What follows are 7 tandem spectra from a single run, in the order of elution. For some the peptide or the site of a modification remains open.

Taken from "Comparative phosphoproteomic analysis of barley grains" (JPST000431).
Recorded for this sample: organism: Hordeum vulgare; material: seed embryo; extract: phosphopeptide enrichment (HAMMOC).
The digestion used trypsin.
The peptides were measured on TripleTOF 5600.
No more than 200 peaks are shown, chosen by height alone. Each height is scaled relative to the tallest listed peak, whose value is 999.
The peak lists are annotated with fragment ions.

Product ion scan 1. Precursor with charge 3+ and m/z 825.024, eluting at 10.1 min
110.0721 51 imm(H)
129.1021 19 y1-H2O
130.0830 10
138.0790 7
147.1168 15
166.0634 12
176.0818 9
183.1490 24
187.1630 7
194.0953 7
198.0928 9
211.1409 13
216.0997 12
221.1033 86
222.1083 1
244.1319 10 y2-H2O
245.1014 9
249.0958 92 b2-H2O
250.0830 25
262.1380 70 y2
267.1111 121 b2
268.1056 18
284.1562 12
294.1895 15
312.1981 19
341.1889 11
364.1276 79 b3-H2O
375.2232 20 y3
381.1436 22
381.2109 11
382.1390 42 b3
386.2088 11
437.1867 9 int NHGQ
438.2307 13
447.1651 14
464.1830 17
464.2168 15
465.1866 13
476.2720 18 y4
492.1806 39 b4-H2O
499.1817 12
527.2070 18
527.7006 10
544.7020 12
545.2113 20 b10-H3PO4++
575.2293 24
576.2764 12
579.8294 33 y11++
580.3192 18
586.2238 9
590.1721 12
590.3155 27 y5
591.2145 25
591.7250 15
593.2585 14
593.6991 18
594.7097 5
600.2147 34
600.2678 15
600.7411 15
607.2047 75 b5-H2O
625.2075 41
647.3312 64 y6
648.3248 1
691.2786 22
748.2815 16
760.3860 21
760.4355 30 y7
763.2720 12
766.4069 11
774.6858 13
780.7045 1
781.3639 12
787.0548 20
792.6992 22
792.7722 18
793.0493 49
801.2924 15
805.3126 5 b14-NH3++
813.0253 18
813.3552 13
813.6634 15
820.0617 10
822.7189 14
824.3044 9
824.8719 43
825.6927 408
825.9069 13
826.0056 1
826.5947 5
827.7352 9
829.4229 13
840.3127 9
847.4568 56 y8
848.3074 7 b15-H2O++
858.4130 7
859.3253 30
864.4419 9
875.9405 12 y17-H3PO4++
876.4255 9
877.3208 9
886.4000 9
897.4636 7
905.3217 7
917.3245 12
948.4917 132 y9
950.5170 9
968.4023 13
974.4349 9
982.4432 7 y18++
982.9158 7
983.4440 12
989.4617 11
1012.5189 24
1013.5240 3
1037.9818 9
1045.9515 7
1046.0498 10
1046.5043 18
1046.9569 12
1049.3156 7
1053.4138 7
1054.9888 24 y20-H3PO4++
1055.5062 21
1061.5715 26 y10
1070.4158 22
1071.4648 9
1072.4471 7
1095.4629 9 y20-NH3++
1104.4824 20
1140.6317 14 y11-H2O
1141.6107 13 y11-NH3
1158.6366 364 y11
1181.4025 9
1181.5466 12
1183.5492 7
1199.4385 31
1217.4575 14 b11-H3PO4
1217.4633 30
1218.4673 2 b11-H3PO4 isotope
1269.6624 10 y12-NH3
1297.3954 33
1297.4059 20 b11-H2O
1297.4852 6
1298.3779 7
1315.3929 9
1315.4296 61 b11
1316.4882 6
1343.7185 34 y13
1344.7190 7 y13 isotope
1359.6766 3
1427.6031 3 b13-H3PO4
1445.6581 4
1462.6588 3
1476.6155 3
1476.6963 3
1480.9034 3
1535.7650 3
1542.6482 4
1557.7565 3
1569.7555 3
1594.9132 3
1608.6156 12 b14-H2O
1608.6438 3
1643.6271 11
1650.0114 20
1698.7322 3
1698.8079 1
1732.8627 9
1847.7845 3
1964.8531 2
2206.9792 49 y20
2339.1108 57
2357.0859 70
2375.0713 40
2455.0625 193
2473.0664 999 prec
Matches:
- EHDQDS[Phospho]SNHGQPLTSLGNTIDK | 50%
- EHDQDSS[Phospho]NHGQPLTSLGNTIDK | 45%
Neutral mass: 2472.050 Da

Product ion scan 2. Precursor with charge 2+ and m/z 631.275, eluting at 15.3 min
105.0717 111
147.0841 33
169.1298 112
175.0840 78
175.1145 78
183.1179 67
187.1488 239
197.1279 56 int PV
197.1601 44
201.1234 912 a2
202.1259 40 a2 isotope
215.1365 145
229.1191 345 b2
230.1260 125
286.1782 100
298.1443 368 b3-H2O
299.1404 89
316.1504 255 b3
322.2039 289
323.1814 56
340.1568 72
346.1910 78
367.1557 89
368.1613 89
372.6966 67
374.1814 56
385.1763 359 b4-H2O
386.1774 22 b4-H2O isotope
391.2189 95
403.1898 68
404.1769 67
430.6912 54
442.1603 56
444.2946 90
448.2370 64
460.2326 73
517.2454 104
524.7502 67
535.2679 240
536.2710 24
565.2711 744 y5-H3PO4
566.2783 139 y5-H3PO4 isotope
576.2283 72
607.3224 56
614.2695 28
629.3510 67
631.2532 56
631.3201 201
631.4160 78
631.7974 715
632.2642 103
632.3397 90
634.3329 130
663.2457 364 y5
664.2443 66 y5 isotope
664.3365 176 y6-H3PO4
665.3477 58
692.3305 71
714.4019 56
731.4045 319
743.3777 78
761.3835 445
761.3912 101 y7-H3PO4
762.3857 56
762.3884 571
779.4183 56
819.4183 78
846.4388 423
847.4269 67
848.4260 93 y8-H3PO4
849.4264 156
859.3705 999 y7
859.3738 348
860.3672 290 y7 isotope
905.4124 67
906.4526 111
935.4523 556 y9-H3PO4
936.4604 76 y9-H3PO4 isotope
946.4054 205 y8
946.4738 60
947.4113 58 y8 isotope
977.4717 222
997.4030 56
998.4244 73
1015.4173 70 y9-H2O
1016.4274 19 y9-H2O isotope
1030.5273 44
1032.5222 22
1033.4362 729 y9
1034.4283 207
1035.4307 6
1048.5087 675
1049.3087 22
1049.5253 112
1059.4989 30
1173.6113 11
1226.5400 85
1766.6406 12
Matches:
- DLSSPVSS[Phospho]SFR | 50%
- DLSSPVSSS[Phospho]FR | 40%
- DLSSPVS[Phospho]SSFR | 10%
Neutral mass: 1260.535 Da

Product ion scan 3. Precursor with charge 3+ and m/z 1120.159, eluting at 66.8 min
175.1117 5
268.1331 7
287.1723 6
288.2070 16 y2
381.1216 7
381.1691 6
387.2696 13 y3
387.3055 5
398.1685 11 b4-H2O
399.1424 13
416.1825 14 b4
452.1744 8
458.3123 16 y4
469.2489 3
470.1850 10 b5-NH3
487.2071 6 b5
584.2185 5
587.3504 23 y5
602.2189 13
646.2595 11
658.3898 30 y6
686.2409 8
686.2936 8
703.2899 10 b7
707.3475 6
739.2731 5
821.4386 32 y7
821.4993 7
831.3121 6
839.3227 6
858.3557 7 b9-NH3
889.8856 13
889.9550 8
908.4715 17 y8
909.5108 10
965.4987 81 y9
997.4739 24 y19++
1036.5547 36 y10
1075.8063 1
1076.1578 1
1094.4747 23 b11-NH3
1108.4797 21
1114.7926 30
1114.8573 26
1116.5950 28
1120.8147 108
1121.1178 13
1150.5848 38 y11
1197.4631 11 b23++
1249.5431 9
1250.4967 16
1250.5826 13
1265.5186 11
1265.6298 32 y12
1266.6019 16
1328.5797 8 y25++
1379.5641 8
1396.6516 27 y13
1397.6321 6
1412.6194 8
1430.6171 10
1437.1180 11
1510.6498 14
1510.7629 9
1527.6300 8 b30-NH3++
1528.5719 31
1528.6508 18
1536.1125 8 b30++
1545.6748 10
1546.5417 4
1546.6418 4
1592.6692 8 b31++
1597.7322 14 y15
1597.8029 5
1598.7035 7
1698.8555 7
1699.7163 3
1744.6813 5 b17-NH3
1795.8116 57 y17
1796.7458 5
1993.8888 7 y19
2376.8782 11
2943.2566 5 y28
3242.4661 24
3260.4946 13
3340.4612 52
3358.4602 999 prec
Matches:
- QGTEADTATHVSS[Phospho]PTPTSNMDNAGSYAEAVLR | 65%
- QGTEADTATHVS[Phospho]SPTPTSNMDNAGSYAEAVLR | 20%
Neutral mass: 3357.455 Da

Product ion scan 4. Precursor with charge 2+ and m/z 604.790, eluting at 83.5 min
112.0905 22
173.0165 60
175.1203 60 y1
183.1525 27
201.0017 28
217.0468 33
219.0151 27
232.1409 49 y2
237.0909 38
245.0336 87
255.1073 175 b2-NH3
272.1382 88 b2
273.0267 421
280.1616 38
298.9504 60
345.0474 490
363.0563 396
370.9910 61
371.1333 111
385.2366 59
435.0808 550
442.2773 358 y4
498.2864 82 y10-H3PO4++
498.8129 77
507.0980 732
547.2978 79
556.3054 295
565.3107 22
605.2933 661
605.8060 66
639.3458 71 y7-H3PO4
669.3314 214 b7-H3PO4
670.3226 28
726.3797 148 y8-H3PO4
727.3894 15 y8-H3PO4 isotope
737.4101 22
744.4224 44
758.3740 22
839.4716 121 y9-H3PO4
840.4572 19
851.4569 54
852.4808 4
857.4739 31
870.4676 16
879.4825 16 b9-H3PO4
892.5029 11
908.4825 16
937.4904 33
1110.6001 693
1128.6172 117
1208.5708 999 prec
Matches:
- DRLSGAS[Phospho]PLGR | 98%
Share of listed intensity explained: 30%; Bond coverage: 4 of 10; Neutral mass: 1207.565 Da

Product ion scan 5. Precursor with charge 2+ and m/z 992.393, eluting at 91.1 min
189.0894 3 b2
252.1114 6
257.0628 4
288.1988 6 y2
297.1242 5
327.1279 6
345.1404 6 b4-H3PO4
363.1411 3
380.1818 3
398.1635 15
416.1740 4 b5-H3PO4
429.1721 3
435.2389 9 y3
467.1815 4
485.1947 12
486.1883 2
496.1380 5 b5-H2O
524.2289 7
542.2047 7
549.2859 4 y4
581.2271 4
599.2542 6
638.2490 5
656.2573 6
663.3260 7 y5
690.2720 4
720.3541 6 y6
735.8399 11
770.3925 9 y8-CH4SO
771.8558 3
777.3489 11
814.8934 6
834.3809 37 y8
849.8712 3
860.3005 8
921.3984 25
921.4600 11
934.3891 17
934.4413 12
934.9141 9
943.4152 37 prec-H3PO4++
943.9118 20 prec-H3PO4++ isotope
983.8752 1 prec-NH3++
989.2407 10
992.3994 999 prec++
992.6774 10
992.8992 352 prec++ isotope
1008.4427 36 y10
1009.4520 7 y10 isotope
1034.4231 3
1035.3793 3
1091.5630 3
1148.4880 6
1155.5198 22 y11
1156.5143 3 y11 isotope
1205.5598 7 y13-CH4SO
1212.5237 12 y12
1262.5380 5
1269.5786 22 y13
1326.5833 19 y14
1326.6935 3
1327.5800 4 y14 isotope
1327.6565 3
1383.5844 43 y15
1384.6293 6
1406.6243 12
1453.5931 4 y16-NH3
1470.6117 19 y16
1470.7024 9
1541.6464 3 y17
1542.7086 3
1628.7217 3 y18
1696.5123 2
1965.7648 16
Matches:
- TSS[Phospho]SASGGGGFSSGGGNNM[Oxidation]LR | 50%
- TSSS[Phospho]ASGGGGFSSGGGNNM[Oxidation]LR | 30%
- TS[Phospho]SSASGGGGFSSGGGNNM[Oxidation]LR | 10%
- T[Phospho]SSSASGGGGFSSGGGNNM[Oxidation]LR | 5%
Neutral mass: 1982.771 Da

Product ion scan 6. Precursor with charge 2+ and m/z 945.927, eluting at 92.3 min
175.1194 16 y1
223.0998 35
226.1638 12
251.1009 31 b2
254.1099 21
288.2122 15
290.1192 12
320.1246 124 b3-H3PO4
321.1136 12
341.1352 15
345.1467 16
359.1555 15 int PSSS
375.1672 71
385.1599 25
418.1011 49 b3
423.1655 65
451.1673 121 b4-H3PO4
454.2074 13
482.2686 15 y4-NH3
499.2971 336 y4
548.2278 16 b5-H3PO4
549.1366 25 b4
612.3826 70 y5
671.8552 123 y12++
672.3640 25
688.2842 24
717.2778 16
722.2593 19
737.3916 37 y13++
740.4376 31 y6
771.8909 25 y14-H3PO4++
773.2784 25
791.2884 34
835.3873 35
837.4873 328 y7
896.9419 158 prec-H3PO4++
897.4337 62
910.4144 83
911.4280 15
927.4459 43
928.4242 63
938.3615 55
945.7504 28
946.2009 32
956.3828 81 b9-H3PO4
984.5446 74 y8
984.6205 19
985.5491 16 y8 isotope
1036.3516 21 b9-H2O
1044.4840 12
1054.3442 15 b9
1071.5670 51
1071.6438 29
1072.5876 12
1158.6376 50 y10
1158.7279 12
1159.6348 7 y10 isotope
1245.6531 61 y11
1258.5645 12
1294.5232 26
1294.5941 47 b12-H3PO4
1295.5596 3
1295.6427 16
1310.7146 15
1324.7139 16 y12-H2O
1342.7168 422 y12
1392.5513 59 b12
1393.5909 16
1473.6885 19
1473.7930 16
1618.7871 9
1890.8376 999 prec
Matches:
- SYS[Phospho]MPSSSFPQLPNIR | 98%
Share of listed intensity explained: 75%; Bond coverage: 11 of 15; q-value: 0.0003; Neutral mass: 1889.839 Da

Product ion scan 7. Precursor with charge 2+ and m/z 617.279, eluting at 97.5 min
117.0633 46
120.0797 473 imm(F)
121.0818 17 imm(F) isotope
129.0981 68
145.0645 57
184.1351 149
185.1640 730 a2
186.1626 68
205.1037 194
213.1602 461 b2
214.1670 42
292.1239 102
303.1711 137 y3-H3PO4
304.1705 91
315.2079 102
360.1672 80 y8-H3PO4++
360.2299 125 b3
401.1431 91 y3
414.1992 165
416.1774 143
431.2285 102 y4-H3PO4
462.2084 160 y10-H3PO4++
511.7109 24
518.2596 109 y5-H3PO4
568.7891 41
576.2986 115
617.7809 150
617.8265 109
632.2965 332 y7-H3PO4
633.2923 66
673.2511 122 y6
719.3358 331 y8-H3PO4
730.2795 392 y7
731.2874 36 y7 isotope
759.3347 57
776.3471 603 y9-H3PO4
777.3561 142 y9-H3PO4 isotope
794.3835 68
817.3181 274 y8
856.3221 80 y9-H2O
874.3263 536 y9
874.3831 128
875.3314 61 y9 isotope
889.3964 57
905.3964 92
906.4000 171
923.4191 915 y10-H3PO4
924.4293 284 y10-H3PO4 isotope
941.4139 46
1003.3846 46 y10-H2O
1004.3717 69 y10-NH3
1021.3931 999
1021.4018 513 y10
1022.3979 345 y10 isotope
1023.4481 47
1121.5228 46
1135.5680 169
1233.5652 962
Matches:
- LVFGSGGSQSS[Phospho]K | 70%
- LVFGSGGSQS[Phospho]SK | 25%
Neutral mass: 1232.543 Da